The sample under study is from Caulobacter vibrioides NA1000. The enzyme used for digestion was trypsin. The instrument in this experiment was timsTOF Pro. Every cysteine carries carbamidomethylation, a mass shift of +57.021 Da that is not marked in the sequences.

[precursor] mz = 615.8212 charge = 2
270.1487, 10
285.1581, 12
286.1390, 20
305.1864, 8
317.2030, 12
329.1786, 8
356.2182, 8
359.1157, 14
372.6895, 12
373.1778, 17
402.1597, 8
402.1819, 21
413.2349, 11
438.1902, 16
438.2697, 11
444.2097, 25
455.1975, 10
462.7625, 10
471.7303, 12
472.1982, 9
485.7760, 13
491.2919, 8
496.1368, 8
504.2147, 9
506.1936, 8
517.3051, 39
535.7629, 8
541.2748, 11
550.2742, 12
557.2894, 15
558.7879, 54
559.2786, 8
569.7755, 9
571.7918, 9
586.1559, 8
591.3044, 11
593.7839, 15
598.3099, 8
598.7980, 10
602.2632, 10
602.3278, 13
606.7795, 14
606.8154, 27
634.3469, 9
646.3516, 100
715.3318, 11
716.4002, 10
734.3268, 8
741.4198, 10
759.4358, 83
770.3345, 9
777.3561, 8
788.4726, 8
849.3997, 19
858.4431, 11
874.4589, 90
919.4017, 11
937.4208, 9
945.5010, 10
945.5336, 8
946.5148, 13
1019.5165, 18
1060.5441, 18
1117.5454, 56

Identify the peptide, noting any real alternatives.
{"IGDADLETLQR": "99%"}

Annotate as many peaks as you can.
286.1390 = b3; 444.2097 = a5; 472.1982 = b5; 517.3051 = y4; 550.2742 = y10-H2O 2+; 559.2786 = y10 2+; 606.8154 = precursor-H2O 2+; 646.3516 = y5; 741.4198 = y6-H2O; 759.4358 = y6; 874.4589 = y7; 945.5010 = y8; 1060.5441 = y9; 1117.5454 = y10

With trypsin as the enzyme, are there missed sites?
Count: 0.

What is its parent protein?
Histidine ammonia-lyase (hutH, B8H2S1), residues 71 to 81.

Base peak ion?
m/z 646.3516, ion y5, the last 5 residues (ETLQR), charge 1+.